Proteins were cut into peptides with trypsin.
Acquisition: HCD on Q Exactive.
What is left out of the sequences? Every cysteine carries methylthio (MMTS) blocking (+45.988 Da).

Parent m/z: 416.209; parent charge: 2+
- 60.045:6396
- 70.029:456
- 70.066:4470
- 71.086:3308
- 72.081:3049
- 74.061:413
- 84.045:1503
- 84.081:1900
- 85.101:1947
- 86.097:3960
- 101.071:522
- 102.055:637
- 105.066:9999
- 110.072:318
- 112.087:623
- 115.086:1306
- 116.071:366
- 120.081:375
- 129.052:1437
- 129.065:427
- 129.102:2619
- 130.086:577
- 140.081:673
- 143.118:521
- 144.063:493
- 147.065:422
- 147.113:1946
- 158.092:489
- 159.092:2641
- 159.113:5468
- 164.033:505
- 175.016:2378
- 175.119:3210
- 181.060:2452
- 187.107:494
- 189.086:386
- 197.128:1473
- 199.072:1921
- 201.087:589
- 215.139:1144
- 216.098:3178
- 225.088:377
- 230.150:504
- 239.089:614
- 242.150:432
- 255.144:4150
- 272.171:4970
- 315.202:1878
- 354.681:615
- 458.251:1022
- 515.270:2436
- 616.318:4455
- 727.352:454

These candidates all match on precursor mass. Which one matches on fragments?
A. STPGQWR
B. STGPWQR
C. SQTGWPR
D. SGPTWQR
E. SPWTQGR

Selected: C, SQTGWPR. Matching the b and y ions to the spectrum gives 2 for A, 2 for B, 6 for C, 1 for D and 1 for E.

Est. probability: 99%
Fragment ions: 175.12 -> y1; 272.17 -> y2; 458.25 -> y3; 515.27 -> y4; 616.32 -> y5; 216.10 -> b2; 158.09 -> y1-NH3; 255.14 -> y2-NH3; 727.35 -> y6-NH3; 199.07 -> b2-NH3; 60.05 -> a1; 70.07 -> Imm-P; 74.06 -> Imm-T; 84.05 -> Imm-Q-NH3; 101.07 -> Imm-Q; 112.09 -> Imm-R-NH3; 159.09 -> Imm-W